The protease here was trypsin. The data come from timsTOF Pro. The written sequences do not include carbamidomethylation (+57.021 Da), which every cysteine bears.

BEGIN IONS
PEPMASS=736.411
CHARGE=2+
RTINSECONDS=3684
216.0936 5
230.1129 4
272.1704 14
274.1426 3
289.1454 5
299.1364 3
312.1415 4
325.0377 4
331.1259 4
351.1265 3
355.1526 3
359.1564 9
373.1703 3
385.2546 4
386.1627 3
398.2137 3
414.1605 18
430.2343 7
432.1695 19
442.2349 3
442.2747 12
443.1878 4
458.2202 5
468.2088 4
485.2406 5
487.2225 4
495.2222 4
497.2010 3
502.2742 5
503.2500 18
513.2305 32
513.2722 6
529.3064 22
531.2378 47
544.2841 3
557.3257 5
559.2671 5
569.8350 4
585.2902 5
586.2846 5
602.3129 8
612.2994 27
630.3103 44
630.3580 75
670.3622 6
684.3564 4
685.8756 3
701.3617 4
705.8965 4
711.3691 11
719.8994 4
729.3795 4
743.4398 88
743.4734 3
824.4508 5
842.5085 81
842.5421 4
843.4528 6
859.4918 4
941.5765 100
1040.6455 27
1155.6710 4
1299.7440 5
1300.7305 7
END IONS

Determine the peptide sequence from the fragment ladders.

The precursor at m/z 736.411 with charge 2+ has a neutral mass of 1470.807 Da.

y-ion series, C-terminus onward, starting at 19.018 (water plus a proton):
y2 272.1704: +253.1526 = a gap that could be P + R
y3 385.2546: +113.0842 = L/I
y4 442.2747: +57.0201 = G
y5 529.3064: +87.0317 = S
y6 630.3580: +101.0516 = T
y7 743.4398: +113.0818 = L/I
y8 842.5085: +99.0687 = V
y9 941.5765: +99.0680 = V
y10 1040.6455: +99.0690 = V
y11 1155.6710: +115.0255 = D
y13 1299.7440: +144.0730 = a gap that could be G + S
Intact peptide (MH+) less the final y ion: 172.07 = a gap that could be A + T

From the N-terminus, the b series, with one proton (1.007) as its origin:
b(n) 230.1129: +229.1056 = a gap that could be Q + T
b(n) 432.1695: +202.0566 = a gap that could be D + S
b(n) 531.2378: +99.0683 = V
b(n) 630.3103: +99.0725 = V
b(n) 729.3795: +99.0692 = V

Joining the ladders at b 230.1129 and y 1299.7440: 57.03 = G
Joining the ladders at b 230.1129 and y 1155.6710: 87.04 = S

These singly charged ions give only part of the sequence: [gap 172.07]GSDVVVLTSGL[gap 253.1526]. Mass does not tell L from I, so L stands for either.

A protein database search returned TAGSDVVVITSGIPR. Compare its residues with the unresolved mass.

Gap 172.07 -> TA (172.085)
Gap 253.1526 -> PR (253.154)
Total: 1470.804 Da calculated, 1470.807 Da from the precursor.

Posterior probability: 0.99
Labelled peaks: 230.1129 b3; 272.1704 y2; 299.1364 b4-H2O; 331.1259 AGSD internal; 359.1564 GSDV internal; 385.2546 y3; 414.1605 b5-H2O; 432.1695 b5; 442.2747 y4; 513.2305 b6-H2O; 529.3064 y5; 531.2378 b6; 569.8350 y11-NH3++; 602.3129 a7; 612.2994 b7-H2O; 630.3103 b7; 630.3580 y6; 685.8756 y14++; 711.3691 b8-H2O; 729.3795 b8; 743.4398 y7; 824.4508 b9-H2O; 842.5085 y8; 941.5765 y9; 1040.6455 y10; 1155.6710 y11; 1299.7440 y13